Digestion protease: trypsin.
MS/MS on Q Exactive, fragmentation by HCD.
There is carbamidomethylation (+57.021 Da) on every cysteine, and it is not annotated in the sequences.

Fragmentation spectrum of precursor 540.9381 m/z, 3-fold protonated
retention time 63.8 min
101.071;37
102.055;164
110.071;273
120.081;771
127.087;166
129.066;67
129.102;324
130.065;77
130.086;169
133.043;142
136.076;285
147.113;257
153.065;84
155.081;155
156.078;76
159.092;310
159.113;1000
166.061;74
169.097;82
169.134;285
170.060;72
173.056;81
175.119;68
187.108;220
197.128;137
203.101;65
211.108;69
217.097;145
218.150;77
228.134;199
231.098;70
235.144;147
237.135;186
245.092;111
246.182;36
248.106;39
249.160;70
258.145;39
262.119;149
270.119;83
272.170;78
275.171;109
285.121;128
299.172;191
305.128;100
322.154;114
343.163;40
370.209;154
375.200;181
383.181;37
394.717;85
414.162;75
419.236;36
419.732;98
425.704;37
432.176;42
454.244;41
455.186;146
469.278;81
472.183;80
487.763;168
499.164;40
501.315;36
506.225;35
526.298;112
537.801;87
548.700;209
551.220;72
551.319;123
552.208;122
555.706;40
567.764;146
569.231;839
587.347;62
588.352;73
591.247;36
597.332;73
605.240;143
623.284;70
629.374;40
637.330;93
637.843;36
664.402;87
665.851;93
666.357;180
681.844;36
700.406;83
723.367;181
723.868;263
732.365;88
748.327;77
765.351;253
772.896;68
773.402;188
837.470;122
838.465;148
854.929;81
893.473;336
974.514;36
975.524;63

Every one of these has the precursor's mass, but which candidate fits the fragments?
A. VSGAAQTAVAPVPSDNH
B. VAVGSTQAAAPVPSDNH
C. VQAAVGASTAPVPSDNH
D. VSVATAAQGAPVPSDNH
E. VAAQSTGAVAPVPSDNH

C, that is, VQAAVGASTAPVPSDNH. Matched b and y fragment ions: 8 for A, 7 for B, 13 for C, 8 for D and 8 for E.

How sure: 99%
Interpreted peaks: 156.078 [y1]; 270.119 [y2]; 472.183 [y4]; 569.231 [y5]; 285.121 [y5^2+]; 765.351 [y7]; 383.181 [y7^2+]; 228.134 [b2]; 299.172 [b3]; 370.209 [b4]; 469.278 [b5]; 526.298 [b6]; 597.332 [b7]; 551.220 [y5-18]; 552.208 [y5-17]; 748.327 [y7-17]; 567.764 [y12-18^2+]; 211.108 [b2-17]; 666.357 [b8-18]; 414.162 [internal PSDN]; 101.071 [imm. Q]; 110.071 [imm. H]